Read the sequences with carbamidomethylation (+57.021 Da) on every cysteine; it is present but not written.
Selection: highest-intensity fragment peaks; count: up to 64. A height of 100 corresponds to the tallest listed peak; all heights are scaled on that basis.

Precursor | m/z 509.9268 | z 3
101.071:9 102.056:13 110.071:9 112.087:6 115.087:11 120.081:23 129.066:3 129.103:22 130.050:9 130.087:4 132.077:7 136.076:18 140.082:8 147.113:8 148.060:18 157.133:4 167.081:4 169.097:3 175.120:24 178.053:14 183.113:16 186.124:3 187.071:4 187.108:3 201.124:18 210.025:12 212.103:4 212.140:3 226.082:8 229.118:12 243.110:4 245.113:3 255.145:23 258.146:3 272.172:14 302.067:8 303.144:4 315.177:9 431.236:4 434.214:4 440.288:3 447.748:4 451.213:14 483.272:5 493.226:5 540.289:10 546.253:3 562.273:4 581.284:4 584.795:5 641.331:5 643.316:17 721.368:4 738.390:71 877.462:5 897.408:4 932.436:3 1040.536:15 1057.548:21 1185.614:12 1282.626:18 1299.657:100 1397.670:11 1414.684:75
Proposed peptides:
1) LN[+0.9840]NQYRPTGPNPR - 98%
Elemental formula: C65H102N22O21
Calculated monoisotopic mass: 1526.7590 Da
Mass error: -0.3 ppm
Share of listed intensity explained: 61%
Bond coverage: 11 of 12
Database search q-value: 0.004
Protein match: Myeloperoxidase (Mpo, P11247)
Residues: 486-498
Species: Mus musculus
Neutral mass: 1526.759 Da
Order taken from the database: P10-N11
Fragment annotation: 101.071 imm(Q) | 112.087 imm(R-NH3) | 136.076 imm(Y) | 175.120 y1+ | 201.124 a2+ | 212.103 internal PN | 229.118 b2+ | 243.110 internal NQ | 255.145 y2-NH3+ | 272.172 y2+ | 447.748 y8++ | 483.272 y4+ | 540.289 y5+ | 562.273 internal NQYR | 584.795 y10-NH3++ | 641.331 y6+ | 721.368 y7-NH3+ | 738.390 y7+ | 877.462 y8-NH3+ | 1040.536 y9-NH3+ | 1057.548 y9+ | 1185.614 y10+ | 1282.626 y11-NH3+ | 1299.657 y11+ | 1414.684 y12+

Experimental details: The biological material was derived from Mus musculus. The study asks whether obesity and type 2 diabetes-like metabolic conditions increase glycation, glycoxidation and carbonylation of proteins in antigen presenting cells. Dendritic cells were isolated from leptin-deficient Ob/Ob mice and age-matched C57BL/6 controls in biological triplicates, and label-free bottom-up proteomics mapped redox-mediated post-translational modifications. Digestion: trypsin. These spectra were measured on Q Exactive HF.